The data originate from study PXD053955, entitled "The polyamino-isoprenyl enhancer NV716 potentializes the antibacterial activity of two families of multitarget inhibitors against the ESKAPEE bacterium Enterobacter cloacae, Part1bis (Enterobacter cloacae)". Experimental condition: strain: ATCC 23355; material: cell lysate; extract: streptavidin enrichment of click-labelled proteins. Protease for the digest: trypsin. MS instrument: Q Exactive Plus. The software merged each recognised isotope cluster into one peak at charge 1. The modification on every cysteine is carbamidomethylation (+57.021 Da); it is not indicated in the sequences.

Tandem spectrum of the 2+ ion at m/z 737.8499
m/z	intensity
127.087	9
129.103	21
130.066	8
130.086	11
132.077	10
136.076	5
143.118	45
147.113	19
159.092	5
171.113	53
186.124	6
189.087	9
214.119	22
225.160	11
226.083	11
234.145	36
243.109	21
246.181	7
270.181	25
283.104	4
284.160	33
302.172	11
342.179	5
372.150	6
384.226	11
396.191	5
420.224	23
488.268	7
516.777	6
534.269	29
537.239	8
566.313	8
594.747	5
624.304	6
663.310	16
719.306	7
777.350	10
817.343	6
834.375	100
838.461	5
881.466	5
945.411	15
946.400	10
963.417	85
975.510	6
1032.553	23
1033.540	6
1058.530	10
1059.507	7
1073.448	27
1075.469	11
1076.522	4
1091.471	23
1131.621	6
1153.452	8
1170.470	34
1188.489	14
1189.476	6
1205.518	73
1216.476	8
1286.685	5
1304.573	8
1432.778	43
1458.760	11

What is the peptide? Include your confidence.
GLVNQEGNENWSK, almost certain

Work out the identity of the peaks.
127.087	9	unknown
129.103	21	y1-H2O
130.066	8	unknown
130.086	11	y1-NH3
132.077	10	unknown
136.076	5	unknown
143.118	45	a2
147.113	19	y1
159.092	5	imm W
171.113	53	b2
186.124	6	internal VN-CO
189.087	9	unknown
214.119	22	internal VN
225.160	11	unknown
226.083	11	unknown
234.145	36	y2
243.109	21	internal NQ
246.181	7	unknown
270.181	25	b3
283.104	4	unknown
284.160	33	unknown
302.172	11	unknown
342.179	5	internal VNQ
372.150	6	internal NQE
384.226	11	b4
396.191	5	unknown
420.224	23	y3
488.268	7	unknown
516.777	6	unknown
534.269	29	y4
537.239	8	y9-H2O++
566.313	8	unknown
594.747	5	y10-NH3++
624.304	6	b6-NH3
663.310	16	y5
719.306	7	unknown
777.350	10	y6
817.343	6	y7-NH3
834.375	100	y7
838.461	5	unknown
881.466	5	unknown
945.411	15	y8-H2O
946.400	10	unknown
963.417	85	y8
975.510	6	unknown
1032.553	23	unknown
1033.540	6	unknown
1058.530	10	unknown
1059.507	7	unknown
1073.448	27	unknown
1075.469	11	unknown
1076.522	4	unknown
1091.471	23	y9
1131.621	6	unknown
1153.452	8	unknown
1170.470	34	unknown
1188.489	14	y10-NH3
1189.476	6	unknown
1205.518	73	y10
1216.476	8	unknown
1286.685	5	unknown
1304.573	8	unknown
1432.778	43	unknown
1458.760	11	unknown